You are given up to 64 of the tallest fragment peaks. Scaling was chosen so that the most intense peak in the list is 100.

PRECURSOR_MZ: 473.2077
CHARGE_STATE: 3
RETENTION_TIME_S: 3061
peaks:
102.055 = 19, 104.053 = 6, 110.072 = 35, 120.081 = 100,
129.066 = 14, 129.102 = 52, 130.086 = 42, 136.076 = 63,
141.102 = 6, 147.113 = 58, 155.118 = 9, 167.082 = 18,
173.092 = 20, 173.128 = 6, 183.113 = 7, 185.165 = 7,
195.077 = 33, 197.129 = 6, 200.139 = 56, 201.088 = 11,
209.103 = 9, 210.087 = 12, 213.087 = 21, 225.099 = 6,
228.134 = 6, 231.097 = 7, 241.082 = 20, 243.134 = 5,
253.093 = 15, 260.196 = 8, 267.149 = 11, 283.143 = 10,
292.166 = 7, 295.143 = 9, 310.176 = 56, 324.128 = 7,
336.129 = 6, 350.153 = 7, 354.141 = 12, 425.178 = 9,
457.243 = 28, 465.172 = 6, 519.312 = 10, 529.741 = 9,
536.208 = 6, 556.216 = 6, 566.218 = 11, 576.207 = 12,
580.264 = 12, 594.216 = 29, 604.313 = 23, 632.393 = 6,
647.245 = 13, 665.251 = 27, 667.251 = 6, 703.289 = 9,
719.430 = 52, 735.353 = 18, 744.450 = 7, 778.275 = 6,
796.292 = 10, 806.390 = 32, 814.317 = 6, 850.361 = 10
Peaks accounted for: {"a1": 102.055, "immonium M": 104.053, "immonium H": 110.072, "immonium F": 120.081, "y1-H2O": 129.102, "y1-NH3": 130.086, "immonium Y": 136.076, "y1": 147.113, "internal HA": 209.103, "internal DH-CO": 225.099, "a2": 231.097, "b2-H2O": 241.082, "internal DH": 253.093, "internal FF-CO": 267.149, "y2-H2O": 292.166, "internal FF": 295.143, "y2": 310.176, "internal DHA": 324.128, "internal TDH-H2O": 336.129, "internal AMF": 350.153, "internal TDH": 354.141, "internal TDHA": 425.178, "y3": 457.243, "y8++": 529.741, "y9++": 580.264, "b5-H2O": 594.216, "y4": 604.313, "b6-H2O": 665.251, "y5": 735.353, "b7-H2O": 796.292, "y6": 806.390}
Candidate: EETDHAMFFYK (confident)
PTMs: none
Source protein: Ferritin (ftnA, Q185Y2)
Protein positions: 49-59
Taxon: Clostridioides difficile
Order not shown by the fragments: D4-H5

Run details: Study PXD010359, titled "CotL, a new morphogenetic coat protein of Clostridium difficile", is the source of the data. This sample is of Clostridioides difficile 630 origin. Sample conditions: strain: 630; material: spores; extract: total spore proteins, urea 8 M. Cleavage enzyme: trypsin. MS/MS on Q Exactive HF, fragmentation by HCD.